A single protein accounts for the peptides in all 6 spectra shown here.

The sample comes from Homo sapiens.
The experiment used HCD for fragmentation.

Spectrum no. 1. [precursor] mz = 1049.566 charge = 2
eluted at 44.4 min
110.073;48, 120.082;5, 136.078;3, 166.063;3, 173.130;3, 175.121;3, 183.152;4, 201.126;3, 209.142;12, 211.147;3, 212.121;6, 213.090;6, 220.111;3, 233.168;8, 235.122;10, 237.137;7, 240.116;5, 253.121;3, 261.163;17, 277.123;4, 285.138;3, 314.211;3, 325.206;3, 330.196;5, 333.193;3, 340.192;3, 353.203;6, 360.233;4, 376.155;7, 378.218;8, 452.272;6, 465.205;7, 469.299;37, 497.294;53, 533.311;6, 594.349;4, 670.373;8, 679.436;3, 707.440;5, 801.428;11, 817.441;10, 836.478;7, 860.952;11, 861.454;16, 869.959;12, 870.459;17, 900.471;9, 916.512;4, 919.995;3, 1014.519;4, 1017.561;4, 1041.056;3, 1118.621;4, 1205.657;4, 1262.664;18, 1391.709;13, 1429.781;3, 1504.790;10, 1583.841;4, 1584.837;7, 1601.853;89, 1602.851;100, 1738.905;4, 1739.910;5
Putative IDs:
1. FLVHPIEGSTTVFHSLASR - 99%
Annotated peaks:
110.073;48 <Imm-H>, 120.082;5 <Imm-F>, 136.078;3 <?>, 166.063;3 <?>, 173.130;3 <internal TV-28>, 175.121;3 <y(1)>, 183.152;4 <internal PI-28>, 201.126;3 <internal TV>, 209.142;12 <internal VH-28>, 211.147;3 <internal PI>, 212.121;6 <?>, 213.090;6 <?>, 220.111;3 <?>, 233.168;8 <a(2)>, 235.122;10 <internal HP>, 237.137;7 <internal VH>, 240.116;5 <?>, 253.121;3 <?>, 261.163;17 <b(2)>, 277.123;4 <?>, 285.138;3 <internal FH>, 314.211;3 <?>, 325.206;3 <?>, 330.196;5 <?>, 333.193;3 <y(3)>, 340.192;3 <internal PIE>, 353.203;6 <?>, 360.233;4 <b(3)>, 376.155;7 <?>, 378.218;8 <?>, 452.272;6 <?>, 465.205;7 <?>, 469.299;37 <a(4)>, 497.294;53 <b(4)>, 533.311;6 <y(5)>, 594.349;4 <b(5)>, 670.373;8 <y(6)>, 679.436;3 <a(6)>, 707.440;5 <b(6)>, 801.428;11 <y(15)^2>, 817.441;10 <y(7)>, 836.478;7 <b(7)>, 860.952;11 <y(16)-18^2>, 861.454;16 <y(16)-18^2 iso1>, 869.959;12 <y(16)^2>, 870.459;17 <y(16)^2 iso1>, 900.471;9 <?>, 916.512;4 <y(8)>, 919.995;3 <?>, 1014.519;4 <?>, 1017.561;4 <y(9)>, 1041.056;3 <precursor-17^2>, 1118.621;4 <?>, 1205.657;4 <?>, 1262.664;18 <y(12)>, 1391.709;13 <y(13)>, 1429.781;3 <?>, 1504.790;10 <y(14)>, 1583.841;4 <y(15)-18>, 1584.837;7 <y(15)-18 iso1>, 1601.853;89 <y(15)>, 1602.851;100 <y(15) iso1>, 1738.905;4 <y(16)>, 1739.910;5 <y(16) iso1>

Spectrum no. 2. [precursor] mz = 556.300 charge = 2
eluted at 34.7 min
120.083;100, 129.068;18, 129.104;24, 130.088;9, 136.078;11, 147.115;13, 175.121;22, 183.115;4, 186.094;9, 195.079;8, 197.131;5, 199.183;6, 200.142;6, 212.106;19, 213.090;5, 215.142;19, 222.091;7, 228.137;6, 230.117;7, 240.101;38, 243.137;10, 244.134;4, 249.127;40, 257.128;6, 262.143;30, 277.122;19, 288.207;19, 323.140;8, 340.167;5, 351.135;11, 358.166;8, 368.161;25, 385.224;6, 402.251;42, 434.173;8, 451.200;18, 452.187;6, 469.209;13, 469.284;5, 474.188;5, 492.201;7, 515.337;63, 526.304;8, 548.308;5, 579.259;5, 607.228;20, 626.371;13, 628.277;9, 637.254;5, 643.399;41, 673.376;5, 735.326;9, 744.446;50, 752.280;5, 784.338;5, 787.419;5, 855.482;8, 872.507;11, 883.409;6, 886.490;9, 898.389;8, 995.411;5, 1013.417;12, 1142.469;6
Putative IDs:
1. [Gln->pyro-Glu]-QQQTQLNLR - 99%
Annotated peaks:
120.083;100 <?>, 129.068;18 <?>, 129.104;24 <?>, 130.088;9 <?>, 136.078;11 <?>, 147.115;13 <?>, 175.121;22 <y(1)>, 183.115;4 <?>, 186.094;9 <?>, 195.079;8 <?>, 197.131;5 <?>, 199.183;6 <?>, 200.142;6 <internal LN-28>, 212.106;19 <a(2)>, 213.090;5 <?>, 215.142;19 <?>, 222.091;7 <b(2)-18>, 228.137;6 <internal LN>, 230.117;7 <internal QT>, 240.101;38 <b(2)>, 243.137;10 <?>, 244.134;4 <?>, 249.127;40 <?>, 257.128;6 <internal QQ>, 262.143;30 <?>, 277.122;19 <?>, 288.207;19 <y(2)>, 323.140;8 <?>, 340.167;5 <a(3)>, 351.135;11 <b(3)-17>, 358.166;8 <?>, 368.161;25 <b(3)>, 385.224;6 <y(3)-17>, 402.251;42 <y(3)>, 434.173;8 <?>, 451.200;18 <b(4)-18>, 452.187;6 <b(4)-17>, 469.209;13 <b(4)>, 469.284;5 <internal QLNL>, 474.188;5 <?>, 492.201;7 <?>, 515.337;63 <y(4)>, 526.304;8 <?>, 548.308;5 <?>, 579.259;5 <b(5)-18>, 607.228;20 <?>, 626.371;13 <y(5)-17>, 628.277;9 <?>, 637.254;5 <?>, 643.399;41 <y(5)>, 673.376;5 <?>, 735.326;9 <?>, 744.446;50 <y(6)>, 752.280;5 <?>, 784.338;5 <?>, 787.419;5 <?>, 855.482;8 <y(7)-17>, 872.507;11 <y(7)>, 883.409;6 <?>, 886.490;9 <?>, 898.389;8 <?>, 995.411;5 <?>, 1013.417;12 <?>, 1142.469;6 <?>

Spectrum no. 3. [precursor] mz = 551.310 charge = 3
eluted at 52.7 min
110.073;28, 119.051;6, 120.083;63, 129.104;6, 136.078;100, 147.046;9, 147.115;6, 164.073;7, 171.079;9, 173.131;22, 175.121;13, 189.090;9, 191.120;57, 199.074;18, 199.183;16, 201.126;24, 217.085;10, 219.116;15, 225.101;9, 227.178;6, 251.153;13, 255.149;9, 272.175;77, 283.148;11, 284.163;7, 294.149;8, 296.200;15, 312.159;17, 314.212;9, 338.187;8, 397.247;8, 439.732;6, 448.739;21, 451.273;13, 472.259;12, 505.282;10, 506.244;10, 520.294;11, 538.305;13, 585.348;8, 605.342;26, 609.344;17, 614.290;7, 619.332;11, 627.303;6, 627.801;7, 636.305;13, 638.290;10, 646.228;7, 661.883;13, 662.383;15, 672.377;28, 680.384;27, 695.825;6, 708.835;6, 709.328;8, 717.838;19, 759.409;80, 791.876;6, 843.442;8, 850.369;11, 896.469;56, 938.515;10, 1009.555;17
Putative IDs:
1. ESIISIIHSSLAEPR - 99%
Annotated peaks:
110.073;28 <Imm-H>, 119.051;6 <?>, 120.083;63 <?>, 129.104;6 <?>, 136.078;100 <?>, 147.046;9 <?>, 147.115;6 <?>, 164.073;7 <?>, 171.079;9 <?>, 173.131;22 <internal SI-28>, 175.121;13 <y(1)>, 189.090;9 <a(2)>, 191.120;57 <?>, 199.074;18 <b(2)-18>, 199.183;16 <internal II-28>, 201.126;24 <internal SI>, 217.085;10 <b(2)>, 219.116;15 <?>, 225.101;9 <internal HS>, 227.178;6 <internal II>, 251.153;13 <internal IH>, 255.149;9 <y(2)-17>, 272.175;77 <y(2)>, 283.148;11 <?>, 284.163;7 <?>, 294.149;8 <?>, 296.200;15 <internal SII-18>, 312.159;17 <b(3)-18>, 314.212;9 <internal SII>, 338.187;8 <internal IHS>, 397.247;8 <?>, 439.732;6 <y(8)-18^2>, 448.739;21 <y(8)^2>, 451.273;13 <internal SIIH>, 472.259;12 <y(4)>, 505.282;10 <y(9)^2>, 506.244;10 <?>, 520.294;11 <?>, 538.305;13 <?>, 585.348;8 <y(5)>, 605.342;26 <y(11)^2>, 609.344;17 <?>, 614.290;7 <?>, 619.332;11 <?>, 627.303;6 <?>, 627.801;7 <?>, 636.305;13 <?>, 638.290;10 <?>, 646.228;7 <?>, 661.883;13 <y(12)^2>, 662.383;15 <y(12)^2 iso1>, 672.377;28 <y(6)>, 680.384;27 <?>, 695.825;6 <?>, 708.835;6 <?>, 709.328;8 <?>, 717.838;19 <?>, 759.409;80 <y(7)>, 791.876;6 <?>, 843.442;8 <?>, 850.369;11 <?>, 896.469;56 <y(8)>, 938.515;10 <?>, 1009.555;17 <y(9)>

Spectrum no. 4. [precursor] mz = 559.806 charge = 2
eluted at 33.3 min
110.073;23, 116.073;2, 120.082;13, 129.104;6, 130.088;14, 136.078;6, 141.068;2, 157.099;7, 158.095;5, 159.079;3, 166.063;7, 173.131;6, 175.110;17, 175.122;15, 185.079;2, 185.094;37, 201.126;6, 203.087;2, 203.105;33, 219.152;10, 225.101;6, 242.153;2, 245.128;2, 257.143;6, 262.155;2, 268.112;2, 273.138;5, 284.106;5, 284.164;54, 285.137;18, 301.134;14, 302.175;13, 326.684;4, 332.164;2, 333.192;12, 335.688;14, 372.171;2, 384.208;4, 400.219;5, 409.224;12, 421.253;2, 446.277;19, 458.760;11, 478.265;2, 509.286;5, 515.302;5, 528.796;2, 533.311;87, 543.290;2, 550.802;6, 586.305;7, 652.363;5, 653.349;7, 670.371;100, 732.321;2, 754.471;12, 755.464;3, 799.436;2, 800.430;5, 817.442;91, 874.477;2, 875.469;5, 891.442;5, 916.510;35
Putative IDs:
1. TTVFHSLASR - 99%
Annotated peaks:
110.073;23 <Imm-H>, 116.073;2 <?>, 120.082;13 <Imm-F>, 129.104;6 <?>, 130.088;14 <?>, 136.078;6 <?>, 141.068;2 <internal AS-18>, 157.099;7 <?>, 158.095;5 <y(1)-17>, 159.079;3 <internal AS>, 166.063;7 <?>, 173.131;6 <internal TV-28>, 175.110;17 <a(2)>, 175.122;15 <y(1)>, 185.079;2 <?>, 185.094;37 <b(2)-18>, 201.126;6 <internal TV>, 203.087;2 <?>, 203.105;33 <b(2)>, 219.152;10 <?>, 225.101;6 <internal HS>, 242.153;2 <?>, 245.128;2 <y(2)-17>, 257.143;6 <internal FH-28>, 262.155;2 <y(2)>, 268.112;2 <?>, 273.138;5 <?>, 284.106;5 <?>, 284.164;54 <b(3)-18>, 285.137;18 <internal FH>, 301.134;14 <?>, 302.175;13 <b(3)>, 326.684;4 <y(6)-18^2>, 332.164;2 <?>, 333.192;12 <y(3)>, 335.688;14 <y(6)^2>, 372.171;2 <internal FHS>, 384.208;4 <internal VFH>, 400.219;5 <y(7)-18^2>, 409.224;12 <y(7)^2>, 421.253;2 <?>, 446.277;19 <y(4)>, 458.760;11 <y(8)^2>, 478.265;2 <?>, 509.286;5 <y(9)^2>, 515.302;5 <y(5)-18>, 528.796;2 <?>, 533.311;87 <y(5)>, 543.290;2 <?>, 550.802;6 <precursor-18^2>, 586.305;7 <b(5)>, 652.363;5 <y(6)-18>, 653.349;7 <y(6)-17>, 670.371;100 <y(6)>, 732.321;2 <?>, 754.471;12 <?>, 755.464;3 <?>, 799.436;2 <y(7)-18>, 800.430;5 <?>, 817.442;91 <y(7)>, 874.477;2 <?>, 875.469;5 <?>, 891.442;5 <?>, 916.510;35 <y(8)>

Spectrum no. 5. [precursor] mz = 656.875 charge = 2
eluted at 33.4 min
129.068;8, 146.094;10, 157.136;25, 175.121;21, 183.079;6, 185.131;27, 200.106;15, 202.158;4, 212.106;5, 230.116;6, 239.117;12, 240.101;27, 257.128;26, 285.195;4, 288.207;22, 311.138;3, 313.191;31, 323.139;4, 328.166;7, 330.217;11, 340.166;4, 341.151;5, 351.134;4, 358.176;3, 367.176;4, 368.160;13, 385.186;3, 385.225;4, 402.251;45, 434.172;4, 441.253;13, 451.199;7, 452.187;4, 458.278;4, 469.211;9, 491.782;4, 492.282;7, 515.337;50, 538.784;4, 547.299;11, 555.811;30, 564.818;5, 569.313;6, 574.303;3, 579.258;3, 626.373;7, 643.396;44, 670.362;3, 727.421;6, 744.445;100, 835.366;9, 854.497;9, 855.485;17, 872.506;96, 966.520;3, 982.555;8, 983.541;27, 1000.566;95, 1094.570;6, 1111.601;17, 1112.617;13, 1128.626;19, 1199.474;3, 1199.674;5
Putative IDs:
1. LAQQQTQLNLR - 99%
Annotated peaks:
129.068;8 <?>, 146.094;10 <?>, 157.136;25 <a(2)>, 175.121;21 <y(1)>, 183.079;6 <?>, 185.131;27 <b(2)>, 200.106;15 <internal AQ>, 202.158;4 <?>, 212.106;5 <internal QT-18>, 230.116;6 <internal QT>, 239.117;12 <?>, 240.101;27 <?>, 257.128;26 <internal QQ>, 285.195;4 <a(3)>, 288.207;22 <y(2)>, 311.138;3 <?>, 313.191;31 <b(3)>, 323.139;4 <?>, 328.166;7 <internal AQQ>, 330.217;11 <?>, 340.166;4 <internal QQT-18>, 341.151;5 <?>, 351.134;4 <?>, 358.176;3 <internal QQT>, 367.176;4 <?>, 368.160;13 <?>, 385.186;3 <internal QQQ>, 385.225;4 <y(3)-17>, 402.251;45 <y(3)>, 434.172;4 <?>, 441.253;13 <b(4)>, 451.199;7 <?>, 452.187;4 <?>, 458.278;4 <?>, 469.211;9 <?>, 491.782;4 <y(8)-18^2>, 492.282;7 <?>, 515.337;50 <y(4)>, 538.784;4 <?>, 547.299;11 <?>, 555.811;30 <y(9)-18^2>, 564.818;5 <y(9)^2>, 569.313;6 <b(5)>, 574.303;3 <?>, 579.258;3 <?>, 626.373;7 <y(5)-17>, 643.396;44 <y(5)>, 670.362;3 <b(6)>, 727.421;6 <y(6)-17>, 744.445;100 <y(6)>, 835.366;9 <?>, 854.497;9 <y(7)-18>, 855.485;17 <y(7)-17>, 872.506;96 <y(7)>, 966.520;3 <?>, 982.555;8 <y(8)-18>, 983.541;27 <y(8)-17>, 1000.566;95 <y(8)>, 1094.570;6 <?>, 1111.601;17 <y(9)-17>, 1112.617;13 <?>, 1128.626;19 <y(9)>, 1199.474;3 <?>, 1199.674;5 <y(10)>

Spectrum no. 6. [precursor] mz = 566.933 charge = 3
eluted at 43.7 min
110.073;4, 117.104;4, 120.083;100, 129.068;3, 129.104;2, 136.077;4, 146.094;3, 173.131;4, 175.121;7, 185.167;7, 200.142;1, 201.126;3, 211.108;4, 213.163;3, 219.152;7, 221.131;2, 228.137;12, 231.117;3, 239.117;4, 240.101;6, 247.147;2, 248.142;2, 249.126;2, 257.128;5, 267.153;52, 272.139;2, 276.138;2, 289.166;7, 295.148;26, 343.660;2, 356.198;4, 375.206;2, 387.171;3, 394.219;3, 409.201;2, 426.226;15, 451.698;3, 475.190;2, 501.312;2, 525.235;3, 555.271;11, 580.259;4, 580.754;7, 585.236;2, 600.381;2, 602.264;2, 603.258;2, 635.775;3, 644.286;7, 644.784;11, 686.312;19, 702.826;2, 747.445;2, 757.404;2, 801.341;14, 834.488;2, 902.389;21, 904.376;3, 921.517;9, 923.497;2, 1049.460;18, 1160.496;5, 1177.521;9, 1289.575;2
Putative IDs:
1. FFVQQFTDMEHNR - 99%
Annotated peaks:
110.073;4 <Imm-H>, 117.104;4 <?>, 120.083;100 <Imm-F>, 129.068;3 <?>, 129.104;2 <?>, 136.077;4 <?>, 146.094;3 <?>, 173.131;4 <?>, 175.121;7 <y(1)>, 185.167;7 <?>, 200.142;1 <internal VQ-28>, 201.126;3 <?>, 211.108;4 <?>, 213.163;3 <?>, 219.152;7 <internal FV-28>, 221.131;2 <internal FT-28>, 228.137;12 <internal VQ>, 231.117;3 <internal FT-18>, 239.117;4 <?>, 240.101;6 <?>, 247.147;2 <internal FV>, 248.142;2 <internal QF-28>, 249.126;2 <internal FT>, 257.128;5 <internal QQ>, 267.153;52 <a(2)>, 272.139;2 <y(2)-17>, 276.138;2 <internal QF>, 289.166;7 <y(2)>, 295.148;26 <b(2)>, 343.660;2 <y(5)^2>, 356.198;4 <internal VQQ>, 375.206;2 <internal FVQ>, 387.171;3 <?>, 394.219;3 <b(3)>, 409.201;2 <y(3)-17>, 426.226;15 <y(3)>, 451.698;3 <y(7)^2>, 475.190;2 <?>, 501.312;2 <?>, 525.235;3 <y(8)^2>, 555.271;11 <y(4)>, 580.259;4 <y(9)-18^2>, 580.754;7 <y(9)-17^2>, 585.236;2 <?>, 600.381;2 <?>, 602.264;2 <?>, 603.258;2 <?>, 635.775;3 <?>, 644.286;7 <y(10)-18^2>, 644.784;11 <y(10)-17^2>, 686.312;19 <y(5)>, 702.826;2 <y(11)^2>, 747.445;2 <?>, 757.404;2 <?>, 801.341;14 <y(6)>, 834.488;2 <?>, 902.389;21 <y(7)>, 904.376;3 <?>, 921.517;9 <?>, 923.497;2 <?>, 1049.460;18 <y(8)>, 1160.496;5 <y(9)-17>, 1177.521;9 <y(9)>, 1289.575;2 <?>

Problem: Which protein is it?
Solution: Fatty acid synthase (FASN, P49327).